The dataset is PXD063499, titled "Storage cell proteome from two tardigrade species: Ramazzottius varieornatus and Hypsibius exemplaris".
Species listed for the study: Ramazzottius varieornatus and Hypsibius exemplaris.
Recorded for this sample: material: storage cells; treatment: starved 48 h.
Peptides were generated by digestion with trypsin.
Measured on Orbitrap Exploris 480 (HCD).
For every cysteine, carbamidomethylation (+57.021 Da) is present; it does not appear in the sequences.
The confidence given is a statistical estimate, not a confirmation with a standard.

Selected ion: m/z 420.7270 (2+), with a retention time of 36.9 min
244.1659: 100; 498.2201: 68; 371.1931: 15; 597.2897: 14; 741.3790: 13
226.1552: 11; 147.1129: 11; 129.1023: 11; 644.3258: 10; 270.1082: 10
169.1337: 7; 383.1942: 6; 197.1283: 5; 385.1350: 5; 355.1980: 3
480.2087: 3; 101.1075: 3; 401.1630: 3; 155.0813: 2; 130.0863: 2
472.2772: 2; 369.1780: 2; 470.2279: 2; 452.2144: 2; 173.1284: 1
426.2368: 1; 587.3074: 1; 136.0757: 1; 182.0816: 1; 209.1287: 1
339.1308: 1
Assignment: VPGDLDPK
Certainty: 99%
Mods: none; Chemical formula: C37H61N9O13; Theoretical neutral mass: 839.4389 Da; Precursor mass error: +0.7 ppm; Bonds covered: 6 of 7; Residues the ladder does not order: L5-D6
Ion assignments: 101.1075: immonium K; 129.1023: y1-H2O; 130.0863: y1-NH3; 147.1129: y1; 155.0813: internal PG; 169.1337: a2; 197.1283: b2; 226.1552: a3; 244.1659: y2; 270.1082: internal PGD; 369.1780: b4; 371.1931: y7(2+); 383.1942: internal PGDL; 472.2772: y4; 498.2201: internal PGDLD; 587.3074: y5; 597.2897: b6; 644.3258: y6; 741.3790: y7